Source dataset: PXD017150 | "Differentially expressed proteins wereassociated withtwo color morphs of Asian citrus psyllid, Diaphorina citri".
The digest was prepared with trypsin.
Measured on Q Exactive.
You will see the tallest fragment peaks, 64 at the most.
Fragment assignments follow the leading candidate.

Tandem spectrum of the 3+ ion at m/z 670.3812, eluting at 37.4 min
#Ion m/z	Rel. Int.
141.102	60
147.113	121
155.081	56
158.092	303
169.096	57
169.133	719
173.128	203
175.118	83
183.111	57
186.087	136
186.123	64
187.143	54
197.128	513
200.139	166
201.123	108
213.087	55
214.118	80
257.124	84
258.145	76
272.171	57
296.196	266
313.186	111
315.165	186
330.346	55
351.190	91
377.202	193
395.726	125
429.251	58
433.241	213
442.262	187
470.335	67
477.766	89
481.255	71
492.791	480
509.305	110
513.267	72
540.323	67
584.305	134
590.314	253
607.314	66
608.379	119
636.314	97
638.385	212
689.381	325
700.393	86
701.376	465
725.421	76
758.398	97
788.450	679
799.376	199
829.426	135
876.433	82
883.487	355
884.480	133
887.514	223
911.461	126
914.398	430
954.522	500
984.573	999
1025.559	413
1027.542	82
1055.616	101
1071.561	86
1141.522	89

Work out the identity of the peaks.
147.11 [y1 +K], 377.20 [y3 +TE], 590.31 [y5 +NV], 689.38 [y6 +V], 788.45 [y7 +V], 887.51 [y8 +V], 984.57 [y9 +P], 492.79 [y9^2+], 1055.62 [y10 +A], 884.48 [y18^2+], 442.26 [b4], 638.39 [b6 +PV], 725.42 [b7 +S], 883.49 [b9 +TG], 954.52 [b10 +A], 477.77 [b10^2+], 1025.56 [b11 +A], 258.15 [y2-18], 296.20 [b3-17], 433.24 [b9-18^2+], 141.10 [int(AP-28)], 169.10 [int(AP)], 169.13 [int(PV-28)], 173.13 [int(VT-28)], 183.11 [int(VT-18)], 186.12 [int(VN-28)], 197.13 [int(PV)], 201.12 [int(VT)], 214.12 [int(VN)], 313.19 [int(VVN)], 315.17 [int(NVT)], 509.31 [int(PVVVN)], 513.27 [int(PVSTGA)], 608.38 [int(PVVVNV)]

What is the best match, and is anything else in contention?
KLAEPVSTGAAPVVVNVTEK (prob. 0.99)